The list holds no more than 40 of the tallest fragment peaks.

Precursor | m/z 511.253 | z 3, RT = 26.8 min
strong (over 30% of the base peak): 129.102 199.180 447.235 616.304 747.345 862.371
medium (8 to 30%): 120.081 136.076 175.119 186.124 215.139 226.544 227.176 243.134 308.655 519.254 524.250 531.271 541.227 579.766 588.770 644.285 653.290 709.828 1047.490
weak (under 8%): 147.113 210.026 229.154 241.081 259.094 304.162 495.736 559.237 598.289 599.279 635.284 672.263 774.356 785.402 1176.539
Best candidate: LLEEGKDMPSQER, probability 99%
Modified residues: none | Formula: C63H106N18O24S | Calculated mass: 1530.7348 Da | Share of listed intensity explained: 72% | Cleavages seen: 11 of 12 | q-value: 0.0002 | Taxon: Fervidobacterium changbaicum | Precursor neutral mass: 1530.737 Da
Ions assigned:
y1+	175.119
int(GK)	186.124
a2+	199.180
int(LE-CO)	215.139
b2+	227.176
int(EE-H2O)	241.081
int(LE)	243.134
int(EE)	259.094
y2+	304.162
y5++	308.655
y8++	495.736
y4+	519.254
y9++	524.250
y10-H2O++	579.766
y10++	588.770
y5-H2O+	598.289
y5-NH3+	599.279
y5+	616.304
y11-H2O++	644.285
y11++	653.290
y12++	709.828
y6+	747.345
b7+	785.402
y7+	862.371
y9+	1047.490
y10+	1176.539

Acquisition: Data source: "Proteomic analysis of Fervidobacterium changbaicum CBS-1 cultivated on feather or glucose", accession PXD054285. The material is from Fervidobacterium changbaicum. Experimental condition: strain: CBS-1; genome: CP026721. The protease used was trypsin. The experiment used Orbitrap Exploris 480 as its mass spectrometer.